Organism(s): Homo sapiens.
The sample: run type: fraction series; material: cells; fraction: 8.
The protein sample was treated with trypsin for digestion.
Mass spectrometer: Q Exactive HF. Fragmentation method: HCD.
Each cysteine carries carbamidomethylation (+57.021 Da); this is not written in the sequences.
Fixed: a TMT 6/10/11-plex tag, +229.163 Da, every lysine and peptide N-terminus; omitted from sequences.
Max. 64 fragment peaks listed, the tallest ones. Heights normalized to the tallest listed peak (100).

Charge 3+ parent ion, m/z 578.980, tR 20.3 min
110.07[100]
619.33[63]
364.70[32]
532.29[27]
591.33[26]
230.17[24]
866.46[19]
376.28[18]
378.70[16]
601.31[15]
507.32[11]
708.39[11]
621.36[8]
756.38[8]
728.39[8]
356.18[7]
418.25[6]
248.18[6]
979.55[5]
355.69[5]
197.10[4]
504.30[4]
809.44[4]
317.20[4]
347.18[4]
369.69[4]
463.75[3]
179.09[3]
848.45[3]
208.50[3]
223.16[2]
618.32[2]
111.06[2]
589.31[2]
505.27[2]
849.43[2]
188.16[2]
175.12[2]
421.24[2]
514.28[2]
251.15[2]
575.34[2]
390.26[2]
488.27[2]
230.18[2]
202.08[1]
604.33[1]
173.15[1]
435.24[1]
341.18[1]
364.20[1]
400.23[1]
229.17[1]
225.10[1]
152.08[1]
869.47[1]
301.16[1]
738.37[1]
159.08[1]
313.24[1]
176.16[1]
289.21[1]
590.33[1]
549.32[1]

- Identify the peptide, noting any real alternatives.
  STNSHLGTSNMK
ID confidence: high, 99%

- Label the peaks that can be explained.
  110.07 → imm H
159.08 → int GT
197.10 → int SH-CO
202.08 → int NS
223.16 → int HL-CO
225.10 → int SH
230.17 → tag ion
251.15 → int HL
289.21 → a1
317.20 → b1
369.69 → b5-H2O²⁺
376.28 → y1
378.70 → b5²⁺
390.26 → a2
418.25 → b2
435.24 → b6²⁺
463.75 → b7²⁺
504.30 → a3
505.27 → b8-H2O²⁺
507.32 → y2
514.28 → b3-H2O
532.29 → b3
591.33 → a4
601.31 → b4-H2O
604.33 → y3-NH3
619.33 → b4
621.36 → y3
708.39 → y4
728.39 → a5
738.37 → b5-H2O
756.38 → b5
809.44 → y5
848.45 → y6-H2O
849.43 → y6-NH3
866.46 → y6
869.47 → b6
979.55 → y7

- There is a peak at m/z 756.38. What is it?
  That peak, m/z 756.38, is b5: the first 5 residues (STNSH), charge 1+.